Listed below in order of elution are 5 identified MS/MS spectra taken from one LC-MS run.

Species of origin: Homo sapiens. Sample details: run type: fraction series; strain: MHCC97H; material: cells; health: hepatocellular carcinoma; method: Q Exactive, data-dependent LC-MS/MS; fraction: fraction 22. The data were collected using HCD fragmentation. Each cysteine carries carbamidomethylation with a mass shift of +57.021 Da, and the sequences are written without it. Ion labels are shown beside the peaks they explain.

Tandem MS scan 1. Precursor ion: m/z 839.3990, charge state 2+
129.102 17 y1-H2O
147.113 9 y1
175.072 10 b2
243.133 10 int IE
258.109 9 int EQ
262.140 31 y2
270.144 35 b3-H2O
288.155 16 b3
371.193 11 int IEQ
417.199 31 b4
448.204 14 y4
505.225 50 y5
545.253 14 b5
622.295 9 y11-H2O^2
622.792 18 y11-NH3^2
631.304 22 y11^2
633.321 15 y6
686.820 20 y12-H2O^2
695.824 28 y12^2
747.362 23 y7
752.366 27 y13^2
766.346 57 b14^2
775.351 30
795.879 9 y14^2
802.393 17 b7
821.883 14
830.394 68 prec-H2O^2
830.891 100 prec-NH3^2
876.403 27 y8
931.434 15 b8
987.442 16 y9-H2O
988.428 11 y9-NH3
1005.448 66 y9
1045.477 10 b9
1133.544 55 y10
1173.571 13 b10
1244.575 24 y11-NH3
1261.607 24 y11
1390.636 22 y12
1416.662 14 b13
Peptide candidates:
1. SSIEQKEENKGGEDK (confidence 99%)
Modified residues: none; Precursor neutral mass: 1676.783 Da

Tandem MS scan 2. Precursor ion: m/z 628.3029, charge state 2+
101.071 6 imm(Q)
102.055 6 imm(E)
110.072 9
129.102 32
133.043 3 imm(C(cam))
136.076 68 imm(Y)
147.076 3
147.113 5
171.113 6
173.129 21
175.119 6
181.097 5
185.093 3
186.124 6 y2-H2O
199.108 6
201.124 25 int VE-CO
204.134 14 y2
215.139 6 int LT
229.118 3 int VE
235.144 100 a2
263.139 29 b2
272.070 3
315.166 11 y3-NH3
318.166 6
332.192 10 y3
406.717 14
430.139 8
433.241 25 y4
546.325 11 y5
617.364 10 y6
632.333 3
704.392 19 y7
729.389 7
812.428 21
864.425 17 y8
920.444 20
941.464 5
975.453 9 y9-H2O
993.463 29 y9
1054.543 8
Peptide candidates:
1. YVECSALTQKG (confidence 99%)
Modified residues: only the fixed ones; Precursor neutral mass: 1254.591 Da

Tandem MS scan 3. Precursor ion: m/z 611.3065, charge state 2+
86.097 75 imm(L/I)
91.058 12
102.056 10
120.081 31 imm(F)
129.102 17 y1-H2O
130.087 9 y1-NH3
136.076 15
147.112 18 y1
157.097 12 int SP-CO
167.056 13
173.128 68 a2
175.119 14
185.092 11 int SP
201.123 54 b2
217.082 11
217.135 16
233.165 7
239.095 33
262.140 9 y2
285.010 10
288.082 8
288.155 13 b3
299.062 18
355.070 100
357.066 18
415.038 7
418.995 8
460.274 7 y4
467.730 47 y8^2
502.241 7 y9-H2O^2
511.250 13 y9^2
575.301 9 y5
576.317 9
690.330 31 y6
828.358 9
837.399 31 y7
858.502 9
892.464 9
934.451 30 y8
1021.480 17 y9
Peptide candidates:
1. SLSPFN(+0.98)DVVDK (confidence 99%)
Modified residues: deamidation on N6; Precursor neutral mass: 1220.598 Da

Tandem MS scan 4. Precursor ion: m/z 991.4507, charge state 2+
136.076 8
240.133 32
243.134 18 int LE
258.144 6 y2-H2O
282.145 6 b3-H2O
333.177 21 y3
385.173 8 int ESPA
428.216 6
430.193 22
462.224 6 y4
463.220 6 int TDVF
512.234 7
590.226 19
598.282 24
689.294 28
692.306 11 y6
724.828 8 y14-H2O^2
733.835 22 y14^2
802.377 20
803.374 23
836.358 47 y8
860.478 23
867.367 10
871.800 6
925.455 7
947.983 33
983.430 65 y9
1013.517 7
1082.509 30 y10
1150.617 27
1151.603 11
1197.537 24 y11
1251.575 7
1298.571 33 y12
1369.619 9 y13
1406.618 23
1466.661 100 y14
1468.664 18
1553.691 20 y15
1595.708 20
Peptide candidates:
1. (+42.01)-GSLESPATDVFGSTEEGEK (confidence 99%)
Modified residues: acetylation on the N-terminus; Precursor neutral mass: 1980.887 Da

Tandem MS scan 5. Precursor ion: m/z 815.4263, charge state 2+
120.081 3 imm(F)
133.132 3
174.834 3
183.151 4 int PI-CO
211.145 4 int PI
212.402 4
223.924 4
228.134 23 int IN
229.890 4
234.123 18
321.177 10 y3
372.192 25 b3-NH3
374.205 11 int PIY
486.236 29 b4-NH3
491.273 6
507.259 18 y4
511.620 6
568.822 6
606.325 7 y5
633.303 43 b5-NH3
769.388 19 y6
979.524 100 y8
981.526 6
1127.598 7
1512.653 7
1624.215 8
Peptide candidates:
1. QFINFPIYVWSSK at M+1 (confidence 90%)
Modified residues: none; Precursor neutral mass: 1628.838 Da (M+1 peak)